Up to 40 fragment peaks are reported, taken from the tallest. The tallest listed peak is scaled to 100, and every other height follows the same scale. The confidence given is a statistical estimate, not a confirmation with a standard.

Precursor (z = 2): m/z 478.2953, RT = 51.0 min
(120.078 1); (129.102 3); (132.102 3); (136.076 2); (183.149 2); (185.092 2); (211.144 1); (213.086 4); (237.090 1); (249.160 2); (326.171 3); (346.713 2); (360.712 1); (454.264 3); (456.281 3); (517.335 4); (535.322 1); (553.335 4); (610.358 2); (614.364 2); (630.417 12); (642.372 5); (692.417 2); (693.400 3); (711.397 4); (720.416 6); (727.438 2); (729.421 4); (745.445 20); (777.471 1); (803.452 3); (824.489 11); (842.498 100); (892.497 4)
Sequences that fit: {"IPDLKVGTL": 0.99}
Modified residues: none
Calculated mass: 954.5750 Da
Error: +1.1 ppm
Intensity explained: 79%
Backbone bonds with an ion: 5 of 8
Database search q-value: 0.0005
Species: Homo sapiens
Neutral mass: 954.576 Da
Stretches of unproven order: K5-T8
Identified fragments:
132.10: y1
517.34: y5
630.42: y6
745.45: y7
842.50: y8
211.14: b2
326.17: b3
824.49: b8
727.44: y7-H2O
183.15: a2
185.09: internal-PD-CO
213.09: internal-PD
454.26: internal-PDLK
456.28: internal-DLKV
553.34: internal-PDLKV
610.36: internal-PDLKVG

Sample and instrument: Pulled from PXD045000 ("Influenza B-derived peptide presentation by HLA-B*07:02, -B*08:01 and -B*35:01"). Sample organism: Homo sapiens. The sample: strain: C1R.B*07:02; material: B-lymphoblastoid cells; genotype: transfected with HLA-B*07:02; treatment: uninfected; extract: HLA class I peptides immunopurified with W6/32 antibody; fraction: pool 2. The peptides under study were measured in the absence of a protease digestion step. The instrument in this experiment was Q Exactive.